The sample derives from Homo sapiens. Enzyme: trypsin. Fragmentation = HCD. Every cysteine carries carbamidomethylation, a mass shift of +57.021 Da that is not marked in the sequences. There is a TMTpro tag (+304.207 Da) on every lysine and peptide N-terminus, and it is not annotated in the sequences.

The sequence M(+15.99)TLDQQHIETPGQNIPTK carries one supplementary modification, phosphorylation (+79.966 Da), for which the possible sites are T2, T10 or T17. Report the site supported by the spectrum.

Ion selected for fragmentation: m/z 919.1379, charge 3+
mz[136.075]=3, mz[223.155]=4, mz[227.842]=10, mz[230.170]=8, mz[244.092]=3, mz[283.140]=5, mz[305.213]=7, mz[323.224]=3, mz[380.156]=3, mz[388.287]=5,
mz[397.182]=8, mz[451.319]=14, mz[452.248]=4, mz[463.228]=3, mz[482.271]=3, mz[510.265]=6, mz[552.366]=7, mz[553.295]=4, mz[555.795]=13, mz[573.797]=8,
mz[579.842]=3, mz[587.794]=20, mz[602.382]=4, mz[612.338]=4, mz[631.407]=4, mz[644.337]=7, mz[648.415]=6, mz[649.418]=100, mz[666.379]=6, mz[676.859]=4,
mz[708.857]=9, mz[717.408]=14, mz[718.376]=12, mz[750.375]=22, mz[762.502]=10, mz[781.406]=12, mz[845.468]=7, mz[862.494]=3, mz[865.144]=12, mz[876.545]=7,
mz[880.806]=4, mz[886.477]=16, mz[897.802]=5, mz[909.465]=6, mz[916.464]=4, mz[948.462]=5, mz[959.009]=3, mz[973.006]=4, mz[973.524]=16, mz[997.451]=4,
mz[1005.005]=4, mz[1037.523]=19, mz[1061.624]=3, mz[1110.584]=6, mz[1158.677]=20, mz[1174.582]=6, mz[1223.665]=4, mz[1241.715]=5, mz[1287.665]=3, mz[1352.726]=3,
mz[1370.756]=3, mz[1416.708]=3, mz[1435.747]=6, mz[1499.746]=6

The peptide is M(+15.99)TLDQQHIET(+79.97)PGQNIPTK, with the modification on T10. On the basis of y3 at 649.418, y4 at 762.502 and y8 at 1158.677, the site that fits is T10, not T17. For b7^2+ at 587.794, b4 at 781.406 and b6 at 1037.523, T10 gives a match and placement on T2 gives none.

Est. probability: 99%
Identified fragments: y1 (451.32), y2 (552.37), y3 (649.42), y4 (762.50), y5 (876.55), y7 (1061.62), y8 (1158.68), y8^2+ (579.84), b1 (452.25), b2 (553.30), b3 (666.38), b4 (781.41), b5 (909.47), b6 (1037.52), b7 (1174.58), b7^2+ (587.79), b8 (1287.67), b8^2+ (644.34), b9 (1416.71), b9^2+ (708.86), b14^2+ (997.45), y3-H2O (631.41), y9-H3PO4 (1241.72), y10-H3PO4 (1370.76), b3-CH4SO (602.38), b4-CH4SO (717.41), b5-CH4SO (845.47), b6-CH4SO (973.52), b7-CH4SO (1110.58), b8-CH4SO (1223.67), b10-H3PO4 (1499.75), b10-H3PO4^2+ (750.38), b14-H3PO4^2+ (948.46), b15-H3PO4^2+ (1005.01), p-H3PO4^3+ (886.48), p-CH4SO^3+ (897.80), int DQ (244.09), int PGQ (283.14), int PGQN (397.18), int PGQNI (510.27), whole tag (305.21)